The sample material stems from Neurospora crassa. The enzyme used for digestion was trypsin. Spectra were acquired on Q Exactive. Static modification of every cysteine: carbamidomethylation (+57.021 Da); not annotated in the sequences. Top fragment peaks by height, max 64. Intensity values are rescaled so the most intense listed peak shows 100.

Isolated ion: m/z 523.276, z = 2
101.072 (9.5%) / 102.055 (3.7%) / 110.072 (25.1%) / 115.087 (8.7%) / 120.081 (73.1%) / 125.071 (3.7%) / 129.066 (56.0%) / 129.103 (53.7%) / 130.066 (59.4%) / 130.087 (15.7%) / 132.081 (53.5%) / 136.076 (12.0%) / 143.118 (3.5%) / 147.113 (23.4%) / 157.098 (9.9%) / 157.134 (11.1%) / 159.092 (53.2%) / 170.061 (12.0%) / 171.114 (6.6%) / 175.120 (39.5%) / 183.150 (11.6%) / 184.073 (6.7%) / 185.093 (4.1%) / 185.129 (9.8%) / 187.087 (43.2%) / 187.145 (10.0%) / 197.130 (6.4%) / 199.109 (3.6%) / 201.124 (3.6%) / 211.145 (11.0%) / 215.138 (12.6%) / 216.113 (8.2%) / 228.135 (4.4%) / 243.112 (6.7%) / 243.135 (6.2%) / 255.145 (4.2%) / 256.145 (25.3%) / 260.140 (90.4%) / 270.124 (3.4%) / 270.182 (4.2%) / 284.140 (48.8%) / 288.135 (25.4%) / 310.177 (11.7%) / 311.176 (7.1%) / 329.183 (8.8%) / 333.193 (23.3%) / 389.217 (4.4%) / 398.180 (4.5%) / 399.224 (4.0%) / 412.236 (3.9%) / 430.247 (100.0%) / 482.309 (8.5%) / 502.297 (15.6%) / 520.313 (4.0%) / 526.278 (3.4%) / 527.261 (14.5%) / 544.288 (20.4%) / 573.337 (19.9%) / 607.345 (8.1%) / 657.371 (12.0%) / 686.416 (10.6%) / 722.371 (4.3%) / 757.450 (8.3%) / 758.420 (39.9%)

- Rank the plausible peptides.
    TWTLNPWK, 0.99

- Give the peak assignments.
  y1-18 (129.103) | y1-17 (130.087) | y1 (147.113) | immonium W (159.092) | a2 (260.140) | b2-18 (270.124) | b2 (288.135) | TLN internal (329.183) | y2 (333.193) | NPW internal (398.180) | y3-18 (412.236) | y3 (430.247) | y4-18 (526.278) | y4-17 (527.261) | y4 (544.288) | y5 (657.371) | y6 (758.420)

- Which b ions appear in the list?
  b2.

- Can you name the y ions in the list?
  y1, y2, y3, y4, y5 and y6.

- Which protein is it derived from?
  Uncharacterized protein (NCU02888, Q7SHL6), residues 20 to 27.